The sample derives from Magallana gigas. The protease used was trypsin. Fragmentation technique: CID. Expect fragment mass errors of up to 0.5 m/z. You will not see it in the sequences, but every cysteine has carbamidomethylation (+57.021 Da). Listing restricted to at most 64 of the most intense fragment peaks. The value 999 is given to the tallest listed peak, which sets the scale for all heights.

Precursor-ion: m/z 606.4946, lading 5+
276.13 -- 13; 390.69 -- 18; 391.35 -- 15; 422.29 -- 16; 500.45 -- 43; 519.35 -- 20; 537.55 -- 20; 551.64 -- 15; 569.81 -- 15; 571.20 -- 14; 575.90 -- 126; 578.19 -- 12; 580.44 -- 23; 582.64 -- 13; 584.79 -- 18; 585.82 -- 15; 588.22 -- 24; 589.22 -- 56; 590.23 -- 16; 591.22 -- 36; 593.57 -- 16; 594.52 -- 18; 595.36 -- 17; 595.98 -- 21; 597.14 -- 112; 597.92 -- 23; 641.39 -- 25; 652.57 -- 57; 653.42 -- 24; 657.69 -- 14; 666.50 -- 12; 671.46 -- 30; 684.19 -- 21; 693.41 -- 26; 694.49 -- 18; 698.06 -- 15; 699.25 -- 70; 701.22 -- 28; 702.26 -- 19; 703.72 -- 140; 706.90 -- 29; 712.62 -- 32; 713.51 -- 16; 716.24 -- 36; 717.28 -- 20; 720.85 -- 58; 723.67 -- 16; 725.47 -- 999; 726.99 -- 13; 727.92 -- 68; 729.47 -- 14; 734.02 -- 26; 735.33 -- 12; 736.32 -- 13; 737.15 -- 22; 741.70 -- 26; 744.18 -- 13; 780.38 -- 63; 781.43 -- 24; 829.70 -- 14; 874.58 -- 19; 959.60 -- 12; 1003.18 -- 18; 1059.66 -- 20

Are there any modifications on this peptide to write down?
No, none.

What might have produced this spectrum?
MSEQLLKDEDDDKSIWDSISSSFKPK, 0.99

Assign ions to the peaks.
519.35 (y4) | 575.90 (y15^3+) | 589.22 (b5) | 590.23 (b5 M+1) | 641.39 (y11^2+) | 693.41 (y6) | 741.70 (y13^2+) | 780.38 (y7) | 781.43 (y7 M+1)